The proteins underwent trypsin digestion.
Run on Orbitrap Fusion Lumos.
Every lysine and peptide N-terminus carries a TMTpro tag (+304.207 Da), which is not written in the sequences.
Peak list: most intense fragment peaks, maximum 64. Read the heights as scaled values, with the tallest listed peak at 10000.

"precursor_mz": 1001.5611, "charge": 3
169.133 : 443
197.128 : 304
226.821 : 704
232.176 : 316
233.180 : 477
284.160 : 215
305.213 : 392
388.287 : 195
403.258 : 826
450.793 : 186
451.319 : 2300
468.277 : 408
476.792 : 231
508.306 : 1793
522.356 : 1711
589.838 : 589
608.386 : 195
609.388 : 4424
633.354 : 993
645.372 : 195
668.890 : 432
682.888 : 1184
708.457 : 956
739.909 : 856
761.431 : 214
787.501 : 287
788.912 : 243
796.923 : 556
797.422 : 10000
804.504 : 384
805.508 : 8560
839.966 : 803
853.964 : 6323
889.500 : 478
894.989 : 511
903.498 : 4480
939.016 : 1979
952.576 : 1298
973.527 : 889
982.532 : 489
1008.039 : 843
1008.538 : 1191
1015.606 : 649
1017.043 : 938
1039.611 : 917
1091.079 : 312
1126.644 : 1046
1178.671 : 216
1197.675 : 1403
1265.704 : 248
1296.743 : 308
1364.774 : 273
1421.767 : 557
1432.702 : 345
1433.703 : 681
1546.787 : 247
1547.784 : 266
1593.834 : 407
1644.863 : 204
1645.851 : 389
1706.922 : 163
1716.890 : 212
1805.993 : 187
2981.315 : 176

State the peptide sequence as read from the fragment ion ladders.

Neutral precursor mass: 3001.661 Da, from m/z 1001.5611 at charge 3+.

Stepping through the y ions from the C-terminus, beginning from water plus a proton (19.018):
y1 451.319: +432.301 = K(+304.21)
y2 522.356: +71.037 = A
y3 609.388: +87.032 = S
y4 708.457: +99.069 = V
y5 805.508: +97.051 = P
y6 952.576: +147.068 = F
y7 1039.611: +87.035 = S
y8 1126.644: +87.033 = S
y9 1197.675: +71.031 = A
y10 1296.743: +99.068 = V
MH+ minus the last y ion: 1705.93 = residues left unassigned

b series, read from the N-terminus, beginning at a proton (1.007):
b1 468.277: +467.270 = Y with the terminal +304.21
b3 1015.606: +547.329 = tentatively D + K(+304.21), order unknown
b4 1178.671: +163.065 = Y
b5 1265.704: +87.033 = S
b6 1364.774: +99.070 = V
b8 1593.834: +229.060 = tentatively D + N, order unknown
b9 1706.922: +113.088 = L/I
b10 1805.993: +99.071 = V

The steps fix Y(547.329 Da)YSV(229.060 Da)LVASSFPVSAK, where a mass stands for residues that they leave open. Mass does not tell L from I, so L stands for either.

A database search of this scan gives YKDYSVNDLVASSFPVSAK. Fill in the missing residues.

547.329: K(+304.21)D, 547.329 by calculation
229.060: ND, 229.070 by calculation
The peptide's calculated mass is 3001.658 Da.

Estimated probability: 0.99
Peak annotations:
m/z 797.422: b8 2+
m/z 805.508: y5
m/z 853.964: b9 2+
m/z 903.498: b10 2+
m/z 609.388: y3
m/z 451.319: y1
m/z 939.016: b11 2+
m/z 508.306: b3 2+
m/z 522.356: y2
m/z 1197.675: y9
m/z 952.576: y6
m/z 682.888: b6 2+
m/z 1126.644: y8
m/z 633.354: b5 2+
m/z 708.457: y4
m/z 1017.043: b13-H2O 2+
m/z 1039.611: y7
m/z 973.527: b12-H2O 2+
m/z 739.909: b7 2+
m/z 403.258: y5 2+
m/z 1015.606: b3
m/z 589.838: b4 2+
m/z 894.989: b10-NH3 2+
m/z 982.532: b12 2+
m/z 169.133: int PV-CO
m/z 468.277: b1
m/z 1593.834: b8
m/z 305.213: tag ion
m/z 1091.079: b14-NH3 2+
m/z 1296.743: y10
m/z 197.128: int PV
m/z 787.501: y5-H2O
m/z 1364.774: b6
m/z 1265.704: b5
m/z 788.912: b8-NH3 2+
m/z 476.792: y6 2+
m/z 1178.671: b4
m/z 284.160: int PVS
m/z 1805.993: b10
m/z 450.793: b2 2+
m/z 1706.922: b9